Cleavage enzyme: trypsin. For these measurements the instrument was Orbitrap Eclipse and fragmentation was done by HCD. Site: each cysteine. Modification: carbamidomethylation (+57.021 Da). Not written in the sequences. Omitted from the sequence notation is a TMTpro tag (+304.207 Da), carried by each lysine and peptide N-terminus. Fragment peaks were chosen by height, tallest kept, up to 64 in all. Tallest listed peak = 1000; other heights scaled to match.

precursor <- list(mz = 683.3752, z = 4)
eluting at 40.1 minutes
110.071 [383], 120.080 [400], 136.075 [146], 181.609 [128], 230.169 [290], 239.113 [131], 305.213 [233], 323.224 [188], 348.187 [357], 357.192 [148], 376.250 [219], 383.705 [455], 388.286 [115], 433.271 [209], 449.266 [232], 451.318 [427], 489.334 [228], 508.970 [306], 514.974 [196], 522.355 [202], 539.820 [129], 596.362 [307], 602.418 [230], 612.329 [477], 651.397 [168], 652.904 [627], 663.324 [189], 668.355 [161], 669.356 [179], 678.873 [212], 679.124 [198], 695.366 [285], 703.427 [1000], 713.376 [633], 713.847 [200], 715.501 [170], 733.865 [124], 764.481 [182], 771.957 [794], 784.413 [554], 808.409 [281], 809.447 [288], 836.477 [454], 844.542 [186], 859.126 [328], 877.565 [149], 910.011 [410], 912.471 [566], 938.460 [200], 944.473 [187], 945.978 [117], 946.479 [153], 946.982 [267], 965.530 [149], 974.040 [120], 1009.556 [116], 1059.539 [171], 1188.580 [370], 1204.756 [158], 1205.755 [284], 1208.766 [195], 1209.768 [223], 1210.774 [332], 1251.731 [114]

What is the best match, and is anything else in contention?
- GSYTAQFEHTILLRPTCK (secure, 99%)

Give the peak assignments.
{"110.071": "imm(H)", "120.080": "imm(F)", "136.075": "imm(Y)", "239.113": "internal HT", "305.213": "tag ion", "348.187": "y3-NH3++", "449.266": "b2", "451.318": "y1", "514.974": "y10+++", "539.820": "y6++", "596.362": "y7++", "612.329": "b3", "652.904": "y8++", "663.324": "b9++", "678.873": "prec-H2O++++", "679.124": "prec-NH3++++", "695.366": "b4-H2O", "703.427": "y9++", "713.376": "b4", "713.847": "b10++", "771.957": "y10++", "784.413": "b5", "809.447": "y4", "836.477": "y11++", "910.011": "y12++", "912.471": "b6", "965.530": "y13-NH3++", "974.040": "y13++", "1009.556": "y14++", "1059.539": "b7", "1188.580": "b8"}

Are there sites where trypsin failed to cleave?
No site was missed.

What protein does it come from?
Methionine aminopeptidase 2 (METAP2, P50579), residues 452 to 469.